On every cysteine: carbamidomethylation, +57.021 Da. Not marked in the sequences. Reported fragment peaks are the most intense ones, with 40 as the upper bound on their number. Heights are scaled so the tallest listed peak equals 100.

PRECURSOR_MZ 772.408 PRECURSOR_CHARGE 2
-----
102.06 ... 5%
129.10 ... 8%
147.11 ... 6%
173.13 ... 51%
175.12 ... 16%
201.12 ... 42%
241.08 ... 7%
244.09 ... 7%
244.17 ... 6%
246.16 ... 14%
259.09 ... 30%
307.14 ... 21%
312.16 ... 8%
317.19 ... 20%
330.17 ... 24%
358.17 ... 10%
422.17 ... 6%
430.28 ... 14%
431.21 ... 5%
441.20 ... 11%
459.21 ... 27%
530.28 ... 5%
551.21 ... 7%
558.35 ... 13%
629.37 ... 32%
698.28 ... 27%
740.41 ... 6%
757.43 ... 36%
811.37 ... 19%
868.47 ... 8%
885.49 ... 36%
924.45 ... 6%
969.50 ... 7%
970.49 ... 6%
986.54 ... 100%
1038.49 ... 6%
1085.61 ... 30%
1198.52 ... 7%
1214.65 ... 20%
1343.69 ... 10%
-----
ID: SLEEVTQQAQLAAR [high]
Explained intensity: 77%; Bond coverage: 11 of 13; Protein match: Triokinase/FMN cyclase (DPMN_087495, A0A9D4QWY6); Residues: 231-244; Precursor neutral mass: 1542.801 Da
Peak assignments: 175.12 = y1, 246.16 = y2, 317.19 = y3, 430.28 = y4, 629.37 = y6, 757.43 = y7, 885.49 = y8, 986.54 = y9, 1085.61 = y10, 1214.65 = y11, 1343.69 = y12, 201.12 = b2, 330.17 = b3, 459.21 = b4, 740.41 = y7-17, 868.47 = y8-17, 312.16 = b3-18, 441.20 = b4-18, 173.13 = a2, 431.21 = a4, 241.08 = int EE-18, 259.09 = int EE, 102.06 = immonium E

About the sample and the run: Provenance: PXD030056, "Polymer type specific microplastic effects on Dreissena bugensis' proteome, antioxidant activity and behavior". Derived from Dreissena rostriformis bugensis. Recorded for this sample: material: digestive gland. Digested with trypsin. Recorded on Q Exactive HF-X.